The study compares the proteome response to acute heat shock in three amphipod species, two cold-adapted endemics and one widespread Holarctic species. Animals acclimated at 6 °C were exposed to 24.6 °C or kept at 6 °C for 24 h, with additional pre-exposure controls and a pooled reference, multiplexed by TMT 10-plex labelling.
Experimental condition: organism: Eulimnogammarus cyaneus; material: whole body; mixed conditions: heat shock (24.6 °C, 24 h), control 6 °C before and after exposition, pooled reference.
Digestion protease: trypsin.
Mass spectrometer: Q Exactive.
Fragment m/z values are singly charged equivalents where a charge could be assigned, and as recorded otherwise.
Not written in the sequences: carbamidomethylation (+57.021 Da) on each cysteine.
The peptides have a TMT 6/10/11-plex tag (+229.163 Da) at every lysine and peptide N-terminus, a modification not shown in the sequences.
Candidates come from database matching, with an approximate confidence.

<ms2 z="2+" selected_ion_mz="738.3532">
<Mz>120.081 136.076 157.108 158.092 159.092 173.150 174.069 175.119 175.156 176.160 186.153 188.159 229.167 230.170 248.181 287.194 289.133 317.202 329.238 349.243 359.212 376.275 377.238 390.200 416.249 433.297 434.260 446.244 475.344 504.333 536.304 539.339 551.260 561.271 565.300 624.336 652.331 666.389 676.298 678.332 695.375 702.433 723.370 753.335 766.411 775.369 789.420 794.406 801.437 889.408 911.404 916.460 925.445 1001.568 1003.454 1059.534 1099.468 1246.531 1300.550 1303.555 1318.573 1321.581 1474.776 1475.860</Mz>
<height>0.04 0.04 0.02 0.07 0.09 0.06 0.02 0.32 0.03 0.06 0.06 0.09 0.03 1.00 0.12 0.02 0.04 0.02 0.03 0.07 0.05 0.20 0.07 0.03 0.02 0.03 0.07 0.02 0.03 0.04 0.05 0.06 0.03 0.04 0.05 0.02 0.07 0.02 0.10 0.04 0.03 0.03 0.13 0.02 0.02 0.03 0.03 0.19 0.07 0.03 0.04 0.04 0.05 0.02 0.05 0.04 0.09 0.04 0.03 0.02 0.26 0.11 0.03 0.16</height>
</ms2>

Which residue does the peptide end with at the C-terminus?
R (arginine).

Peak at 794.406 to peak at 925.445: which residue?
The gap equals 131.039 and corresponds to methionine (M), which has a residue mass of 131.040.

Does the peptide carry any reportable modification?
Affirmative: oxidation on M3.

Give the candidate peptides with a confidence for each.
* FGM[+15.9949]AAAMSGTMR [high]

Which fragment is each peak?
120.08 F immonium
157.11 y1-H2O
158.09 y1-NH3
175.12 y1
230.17 tag ion
289.13 y2-NH3
349.24 a1
377.24 b1
416.25 b2-H2O
434.26 b2
551.26 y5
624.34 a4
652.33 b4
695.38 a5
723.37 b5
753.34 y7
766.41 a6
794.41 b6
925.45 b7
1099.47 y11

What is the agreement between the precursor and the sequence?
A theoretical m/z of 738.3540 puts the error at -1.0 ppm.

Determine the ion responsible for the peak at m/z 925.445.
Peak at m/z 925.445, assigned b7: the first 7 residues (FGMAAAM), charge 1+.

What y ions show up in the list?
y1, y5, y7 and y11.